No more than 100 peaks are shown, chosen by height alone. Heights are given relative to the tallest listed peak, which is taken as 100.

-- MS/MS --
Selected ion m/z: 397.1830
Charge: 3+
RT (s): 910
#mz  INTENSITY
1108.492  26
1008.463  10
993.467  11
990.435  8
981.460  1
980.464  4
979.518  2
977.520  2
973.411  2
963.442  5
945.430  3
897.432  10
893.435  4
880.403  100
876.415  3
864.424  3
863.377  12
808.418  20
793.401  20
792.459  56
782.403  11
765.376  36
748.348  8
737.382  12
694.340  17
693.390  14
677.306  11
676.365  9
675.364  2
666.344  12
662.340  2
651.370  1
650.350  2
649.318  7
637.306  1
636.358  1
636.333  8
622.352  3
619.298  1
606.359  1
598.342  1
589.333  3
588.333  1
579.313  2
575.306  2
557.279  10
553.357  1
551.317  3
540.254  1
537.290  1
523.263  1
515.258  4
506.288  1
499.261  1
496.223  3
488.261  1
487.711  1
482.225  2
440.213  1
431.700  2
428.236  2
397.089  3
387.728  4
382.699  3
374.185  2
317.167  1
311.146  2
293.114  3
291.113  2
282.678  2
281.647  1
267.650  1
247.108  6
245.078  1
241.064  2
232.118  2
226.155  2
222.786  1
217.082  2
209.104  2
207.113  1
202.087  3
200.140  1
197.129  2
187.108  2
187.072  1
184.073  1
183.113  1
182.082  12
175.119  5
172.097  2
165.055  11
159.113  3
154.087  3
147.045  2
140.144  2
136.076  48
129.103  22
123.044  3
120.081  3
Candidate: DERRHADQY
Probability correct: 0.99
Chemical formula: C48H72N18O18; Error: -0.0 ppm; Intensity explained: 46%; Bond coverage: 6 of 8; Organism: Homo sapiens
Identified fragments: {"880.403": "b7", "136.076": "immonium Y", "765.376": "b6", "694.340": "b5", "863.377": "b7-17", "666.344": "a5", "182.082": "y1", "737.382": "a6", "677.306": "b5-17", "1008.463": "b8", "557.279": "b4", "748.348": "b6-17", "980.464": "a8", "293.114": "y2-17", "496.223": "b8-17^2", "374.185": "b6-18^2", "579.313": "ERRH internal", "217.082": "a2", "431.700": "b7-18^2", "209.104": "HA internal", "187.072": "AD internal", "540.254": "b4-17", "981.460": "a8+i", "245.078": "b2"}

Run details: The sample under study is from Homo sapiens. Recorded for this sample: material: lung tumor tissue; clinical group: non-small cell lung carcinoma; extract: MHC class I immunoprecipitation (W6/32), eluted peptides. Protease: none. Note that the instrument was orbitrap.